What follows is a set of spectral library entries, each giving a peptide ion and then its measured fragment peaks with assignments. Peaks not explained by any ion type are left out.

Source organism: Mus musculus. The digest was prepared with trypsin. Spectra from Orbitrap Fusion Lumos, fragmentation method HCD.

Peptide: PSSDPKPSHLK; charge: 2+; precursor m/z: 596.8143
110.0708 20 immonium H
129.1018 60 y1-H2O
130.0859 15 y1-NH3
147.1124 26 y1
157.0969 24 a2
167.0809 11 b2-H2O
185.0914 35 b2
226.1544 25 int PK
254.1138 10 b3-H2O
260.1969 20 y2
272.1236 10 b3
369.1401 9 b4-H2O
387.1509 74 b4
397.2566 9 y3
403.7480 29 y7++
435.2347 13 int PSHL
467.2240 15 b9++
504.7740 9 y9++
523.7667 10 b10++
547.2993 20 int PKPSH
548.2970 21 y10++
581.3407 69 y5
587.8152 12 precursor-H2O++
660.3829 25 int PKPSHL
806.4869 100 y7
933.4473 13 b9
1008.5472 13 y9
1095.5815 21 y10
Certainty: probable